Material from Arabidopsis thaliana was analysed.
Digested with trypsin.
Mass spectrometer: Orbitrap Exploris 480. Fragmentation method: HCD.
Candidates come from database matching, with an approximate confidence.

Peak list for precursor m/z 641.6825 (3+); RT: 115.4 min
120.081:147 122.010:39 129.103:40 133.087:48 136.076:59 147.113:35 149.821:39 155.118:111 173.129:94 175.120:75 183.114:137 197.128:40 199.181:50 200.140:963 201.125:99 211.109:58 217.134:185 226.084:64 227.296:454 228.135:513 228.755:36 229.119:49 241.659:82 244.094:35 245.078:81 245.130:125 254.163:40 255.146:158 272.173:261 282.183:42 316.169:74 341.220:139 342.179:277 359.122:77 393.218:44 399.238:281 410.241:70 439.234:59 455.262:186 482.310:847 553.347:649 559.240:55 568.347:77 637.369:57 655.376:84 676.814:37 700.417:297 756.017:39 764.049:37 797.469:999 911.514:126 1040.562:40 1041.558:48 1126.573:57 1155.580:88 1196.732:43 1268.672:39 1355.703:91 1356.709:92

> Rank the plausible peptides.
NINLLSLDENPFAPIPR
Est. probability: 99%

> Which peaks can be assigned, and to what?
797.469 = y7 | 200.140 = a2 | 482.310 = y4 | 553.347 = y5 | 228.135 = b2 | 700.417 = y6 | 399.238 = y7++ | 342.179 = b3 | 272.173 = y2 | 455.262 = b4 | 217.134 = PF-CO internal | 255.146 = y2-NH3 | 120.081 = imm(F) | 341.220 = INL internal | 183.114 = LS-H2O internal | 911.514 = y8 | 245.130 = PF internal | 201.125 = LS internal | 173.129 = LS-CO internal | 1356.709 = y12 isotope | 1355.703 = y12 | 1155.580 = y10 | 655.376 = b6 | 241.659 = y4++ | 245.078 = DE internal | 568.347 = b5 | 359.122 = DEN internal | 175.120 = y1 | 316.169 = PFA internal | 226.084 = EN-H2O internal | 211.109 = b2-NH3 | 1126.573 = b10 | 637.369 = b6-H2O | 229.119 = LD internal | 1041.558 = y9 isotope | 282.183 = API internal | 254.163 = y2-H2O | 1040.562 = y9 | 1268.672 = y11 | 244.094 = EN internal

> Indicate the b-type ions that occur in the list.
b2, b3, b4, b5, b6 and b10.

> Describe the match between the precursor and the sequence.
The calculated m/z equals 641.6827; accordingly, the error equals -0.3 ppm.

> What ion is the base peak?
The annotation at m/z 797.469 is y7, which stands for the last 7 residues (PFAPIPR), charge 1+.